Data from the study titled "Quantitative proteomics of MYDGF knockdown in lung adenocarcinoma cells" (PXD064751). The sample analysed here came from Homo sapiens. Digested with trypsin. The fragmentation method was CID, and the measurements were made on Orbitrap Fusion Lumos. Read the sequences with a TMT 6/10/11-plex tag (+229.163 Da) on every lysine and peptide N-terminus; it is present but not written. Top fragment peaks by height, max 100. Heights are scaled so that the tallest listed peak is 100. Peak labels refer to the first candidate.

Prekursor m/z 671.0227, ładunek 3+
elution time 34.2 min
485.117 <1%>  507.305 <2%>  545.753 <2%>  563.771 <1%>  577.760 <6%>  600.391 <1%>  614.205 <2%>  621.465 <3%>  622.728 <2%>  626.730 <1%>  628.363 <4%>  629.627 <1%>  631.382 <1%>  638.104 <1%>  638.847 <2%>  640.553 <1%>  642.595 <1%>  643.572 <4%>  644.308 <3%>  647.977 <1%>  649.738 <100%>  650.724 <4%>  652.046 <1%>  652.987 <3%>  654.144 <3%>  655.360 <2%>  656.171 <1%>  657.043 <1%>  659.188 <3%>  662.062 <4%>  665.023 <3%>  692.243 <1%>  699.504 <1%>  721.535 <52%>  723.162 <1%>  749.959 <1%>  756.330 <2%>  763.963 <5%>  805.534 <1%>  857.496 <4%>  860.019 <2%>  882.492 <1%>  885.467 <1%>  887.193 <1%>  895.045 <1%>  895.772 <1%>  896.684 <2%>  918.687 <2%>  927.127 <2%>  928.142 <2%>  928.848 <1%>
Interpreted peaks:
756.330 → y_6
600.391 → b_4
857.496 → b_7
507.305 → b_8^2
628.363 → b_10^2
655.360 → b_11-NH3^2
665.023 → precursor-H2O^3
Best candidate: GIISAADRLEAAEM(+15.99)YR (90%)
Modified residues: oxidation on M14; Theoretical neutral mass: 2010.0407 Da; Precursor error: +2.8 ppm; Intensity explained: 7%; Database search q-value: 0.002; Residues whose order the peaks leave open: G1-S4, A5-D7, L9-E10, A11-R16